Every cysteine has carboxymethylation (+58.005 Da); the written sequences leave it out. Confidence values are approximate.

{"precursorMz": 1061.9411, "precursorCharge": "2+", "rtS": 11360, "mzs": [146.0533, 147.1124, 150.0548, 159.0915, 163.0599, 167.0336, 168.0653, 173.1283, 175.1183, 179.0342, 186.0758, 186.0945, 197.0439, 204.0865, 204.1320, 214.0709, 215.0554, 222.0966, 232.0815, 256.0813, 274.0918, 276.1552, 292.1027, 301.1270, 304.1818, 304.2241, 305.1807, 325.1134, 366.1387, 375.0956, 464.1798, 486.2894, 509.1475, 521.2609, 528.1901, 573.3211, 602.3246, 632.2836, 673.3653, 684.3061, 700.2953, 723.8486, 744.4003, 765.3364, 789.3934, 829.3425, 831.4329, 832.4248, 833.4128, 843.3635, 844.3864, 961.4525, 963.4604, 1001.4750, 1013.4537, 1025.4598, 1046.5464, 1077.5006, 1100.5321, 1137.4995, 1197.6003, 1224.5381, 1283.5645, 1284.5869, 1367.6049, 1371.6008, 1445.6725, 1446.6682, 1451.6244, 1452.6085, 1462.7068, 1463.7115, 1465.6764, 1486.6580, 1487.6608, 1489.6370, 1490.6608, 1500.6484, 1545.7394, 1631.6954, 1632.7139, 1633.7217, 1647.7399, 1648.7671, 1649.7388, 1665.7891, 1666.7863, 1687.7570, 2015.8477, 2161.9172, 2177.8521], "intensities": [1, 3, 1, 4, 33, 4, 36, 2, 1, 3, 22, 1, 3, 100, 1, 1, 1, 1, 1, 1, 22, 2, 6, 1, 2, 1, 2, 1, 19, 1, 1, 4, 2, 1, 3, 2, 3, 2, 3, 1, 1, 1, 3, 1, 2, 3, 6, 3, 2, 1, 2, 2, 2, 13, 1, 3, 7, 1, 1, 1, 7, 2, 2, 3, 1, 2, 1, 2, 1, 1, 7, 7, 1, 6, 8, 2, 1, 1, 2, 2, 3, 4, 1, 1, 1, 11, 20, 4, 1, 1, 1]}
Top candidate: SCSGVMEFSTSGHAYTDTGK (strong)
Mods: only the fixed ones; Elemental formula: C87H131N23O35S2; Monoisotopic mass: 2121.8619 Da; Explained intensity: 4%; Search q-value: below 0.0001; Observed mass: 2121.868 Da; Order not shown by the fragments: S1-V5, T10-A14, T16-D17
Marked peaks: 147.11 y1; 1371.60 y13; 1631.70 y15; 1224.54 y12; 305.18 y3; 521.26 y5; 1137.50 y11; 204.13 y2; 1500.65 y14; 684.31 y6; 375.10 b4-H2O

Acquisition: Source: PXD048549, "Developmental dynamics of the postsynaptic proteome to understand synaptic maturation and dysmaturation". The study covers Callithrix jacchus and Mus musculus. Postsynaptic density purified by differential and sucrose gradient centrifugation; reduction, carboxymethylation, desalting, trypsin digestion; nano-LC C18 250 min gradient on Q Exactive HF-X, positive mode, top-10 data-dependent acquisition, label-free quantification. The sample: health: normal; time: adult; extract: postsynaptic density fraction. Protease for the digest: trypsin. Instrument and fragmentation method: Q Exactive HF-X, HCD.